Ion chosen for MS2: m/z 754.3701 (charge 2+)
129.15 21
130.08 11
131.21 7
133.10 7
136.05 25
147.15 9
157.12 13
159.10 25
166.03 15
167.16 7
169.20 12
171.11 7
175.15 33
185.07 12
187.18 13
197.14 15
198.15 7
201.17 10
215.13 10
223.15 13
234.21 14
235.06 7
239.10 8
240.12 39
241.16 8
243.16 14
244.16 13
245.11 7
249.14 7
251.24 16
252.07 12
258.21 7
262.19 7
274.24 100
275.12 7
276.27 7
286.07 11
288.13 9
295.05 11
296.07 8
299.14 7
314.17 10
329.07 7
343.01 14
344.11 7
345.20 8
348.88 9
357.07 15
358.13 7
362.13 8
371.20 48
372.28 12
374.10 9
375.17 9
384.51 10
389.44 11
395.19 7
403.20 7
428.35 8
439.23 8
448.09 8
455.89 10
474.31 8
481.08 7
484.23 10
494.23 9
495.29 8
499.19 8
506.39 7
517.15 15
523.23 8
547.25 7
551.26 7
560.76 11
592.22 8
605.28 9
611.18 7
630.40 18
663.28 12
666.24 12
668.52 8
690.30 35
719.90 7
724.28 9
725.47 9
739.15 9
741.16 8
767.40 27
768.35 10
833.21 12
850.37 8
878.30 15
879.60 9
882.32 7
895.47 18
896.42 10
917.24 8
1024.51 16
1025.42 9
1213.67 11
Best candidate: (-nh3)-QQMLEQHLQDVR
Assignment confidence: 99%
Modifications: ammonia loss on the N-terminus | Molecular formula: C63H102N20O21S | Theoretical neutral mass: 1506.7249 Da | Share of listed intensity explained: 34% | Source protein: Signal transducer and activator of transcription 3 (Stat3, P42227) | Organism: Mus musculus | Neutral mass: 1506.726 Da
Fragment assignments: y1 (175.15), y2 (274.24), y4 (517.15), y5 (630.40), y6 (767.40), y7 (895.47), y8 (1024.51), b2 (240.12), b3 (371.20), b4 (484.23), b7 (878.30), y1-H2O (157.12), b2-NH3 (223.15), b6-NH3 (724.28), a7 (850.37), b3 iso1 (372.28), y6 iso1 (768.35), y7 iso1 (896.42), y8 iso1 (1025.42)

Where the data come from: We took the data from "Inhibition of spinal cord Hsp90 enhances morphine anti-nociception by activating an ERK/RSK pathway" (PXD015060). Source organism: Mus musculus. Acquired on Orbitrap Fusion Lumos. Fragment masses are of low resolution, good to about 0.5 m/z.